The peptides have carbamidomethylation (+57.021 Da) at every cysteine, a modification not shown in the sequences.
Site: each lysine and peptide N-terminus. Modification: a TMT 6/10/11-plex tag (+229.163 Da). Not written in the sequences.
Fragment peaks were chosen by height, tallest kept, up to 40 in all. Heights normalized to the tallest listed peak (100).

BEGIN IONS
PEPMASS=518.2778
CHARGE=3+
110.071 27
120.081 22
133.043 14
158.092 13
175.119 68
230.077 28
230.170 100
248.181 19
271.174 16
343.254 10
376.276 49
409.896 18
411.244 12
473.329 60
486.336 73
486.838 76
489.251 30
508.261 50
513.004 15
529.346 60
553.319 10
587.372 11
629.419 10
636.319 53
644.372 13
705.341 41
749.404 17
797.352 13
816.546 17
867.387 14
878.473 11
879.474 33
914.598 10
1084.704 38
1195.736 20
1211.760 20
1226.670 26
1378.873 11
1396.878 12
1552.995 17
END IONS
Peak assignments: 376.276: y(1), 473.329: y(2), 587.372: y(3), 489.251: b(3), 636.319: b(4), 867.387: b(6), 120.081: immonium F, 133.043: immonium C(cam), 230.170: cleaved tag
ID: DSGFCAVNPK
Conf.: near certain
Could also be: none
Mods: only the fixed ones
Calculated mass: 1551.8121 Da
Intensity explained: 30%
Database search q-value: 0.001
Peptide ends: one end was not made by the enzyme
Order taken from the database: D1-G3, C5-A6

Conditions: The sample under study is from Homo sapiens. Sample conditions: material: esophageal biopsy; multiplexed: Barrett's esophagus, paired adjacent normal and non-Barrett's control biopsies. Digestion protease: trypsin. Tandem mass spectra were obtained on Q Exactive HF-X. Note that fragments of known charge are reported as if singly charged.